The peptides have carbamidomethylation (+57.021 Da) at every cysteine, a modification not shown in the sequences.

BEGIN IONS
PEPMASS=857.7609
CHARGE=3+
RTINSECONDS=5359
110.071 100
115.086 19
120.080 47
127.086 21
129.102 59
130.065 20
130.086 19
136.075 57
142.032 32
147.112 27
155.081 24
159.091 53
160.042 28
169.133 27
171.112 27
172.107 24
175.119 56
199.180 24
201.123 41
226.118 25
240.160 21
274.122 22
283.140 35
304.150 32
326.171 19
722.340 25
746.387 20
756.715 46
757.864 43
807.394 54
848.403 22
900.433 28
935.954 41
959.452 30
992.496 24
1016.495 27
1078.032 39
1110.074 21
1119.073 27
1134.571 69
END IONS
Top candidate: LLHSPHQNVCEQAVWALGNIIGD (90%)
Modifications: only the fixed ones
Chemical formula: C113H175N33O34S
Theoretical neutral mass: 2570.2700 Da
Bonds covered: 8 of 22
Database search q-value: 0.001
Organism: Homo sapiens
Observed mass: 2570.261 Da
Marked peaks:
m/z 110.07: imm H
m/z 159.09: imm W
m/z 199.18: a2+
m/z 304.15: y3+
m/z 722.34: b12++
m/z 757.86: b13++
m/z 807.39: b14++
m/z 900.43: b15++
m/z 935.95: b16++
m/z 992.50: b17++
m/z 1078.03: b19++
m/z 1134.57: b20++

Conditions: Organism(s): Homo sapiens. The proteins were cleaved with trypsin. Spectra were acquired by HCD fragmentation; the instrument was Q Exactive.